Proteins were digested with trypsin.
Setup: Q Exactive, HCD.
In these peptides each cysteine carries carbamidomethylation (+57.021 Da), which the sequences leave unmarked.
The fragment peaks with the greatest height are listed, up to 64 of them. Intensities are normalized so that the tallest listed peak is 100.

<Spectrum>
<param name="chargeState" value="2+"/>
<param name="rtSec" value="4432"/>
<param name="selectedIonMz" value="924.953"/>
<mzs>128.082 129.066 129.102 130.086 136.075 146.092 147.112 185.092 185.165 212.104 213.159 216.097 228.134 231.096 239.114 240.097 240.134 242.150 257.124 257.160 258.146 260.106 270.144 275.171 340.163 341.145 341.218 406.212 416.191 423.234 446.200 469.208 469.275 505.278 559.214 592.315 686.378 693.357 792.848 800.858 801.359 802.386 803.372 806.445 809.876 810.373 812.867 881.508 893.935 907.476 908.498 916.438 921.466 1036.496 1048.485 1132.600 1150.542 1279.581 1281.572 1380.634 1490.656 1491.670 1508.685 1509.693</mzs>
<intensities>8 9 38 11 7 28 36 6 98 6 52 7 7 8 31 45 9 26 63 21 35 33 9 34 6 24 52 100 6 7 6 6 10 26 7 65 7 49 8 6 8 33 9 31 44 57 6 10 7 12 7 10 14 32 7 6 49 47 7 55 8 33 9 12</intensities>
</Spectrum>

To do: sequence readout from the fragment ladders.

The 2+ precursor at m/z 924.953 corresponds to a neutral mass of 1847.891 Da.

We read the y series from the C-terminus, starting from water plus a proton (19.018):
y1 147.112: +128.094 = K
y2 275.171: +128.059 = Q
y3 406.212: +131.041 = M
y4 505.278: +99.066 = V
y5 592.315: +87.037 = S
y6 693.357: +101.042 = T
y7 806.445: +113.088 = L/I
y8 921.466: +115.021 = D
y9 1036.496: +115.030 = D
y10 1150.542: +114.046 = N
y11 1279.581: +129.039 = E
y12 1380.634: +101.053 = T
y13 1508.685: +128.051 = Q
Between the last y ion and the whole peptide (MH+): 340.21 = a gap (residues unknown)

b series, reading in from the N-terminus, initial value a proton (1.007):
b2 213.159: +212.152 = a gap that could be L/I + V
b3 341.218: +128.059 = Q
b4 469.275: +128.057 = Q

These singly charged ions give only part of the sequence: <gap 212.152>QQTENDDLTSVMQK. I and L are not distinguished.

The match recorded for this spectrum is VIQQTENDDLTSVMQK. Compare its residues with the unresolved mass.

- VI: calculated 212.152, observed 212.152
The peptide's calculated mass is 1847.893 Da.

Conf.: 99%
Peak annotations: 129.102 -> y1-H2O, 130.086 -> y1-NH3, 147.112 -> y1, 185.165 -> a2, 213.159 -> b2, 231.096 -> int. TE, 242.150 -> int. IQ, 257.124 -> int. QQ, 257.160 -> y2-H2O, 258.146 -> y2-NH3, 260.106 -> int. MQ, 275.171 -> y2, 341.218 -> b3, 406.212 -> y3, 469.275 -> b4, 505.278 -> y4, 592.315 -> y5, 693.357 -> y6, 806.445 -> y7, 809.876 -> y14-H2O^2+, 810.373 -> y14-NH3^2+, 916.438 -> p-NH3^2+, 921.466 -> y8, 1036.496 -> y9, 1150.542 -> y10, 1279.581 -> y11, 1380.634 -> y12, 1490.656 -> y13-H2O, 1491.670 -> y13-NH3, 1508.685 -> y13, 1509.693 -> y13 13C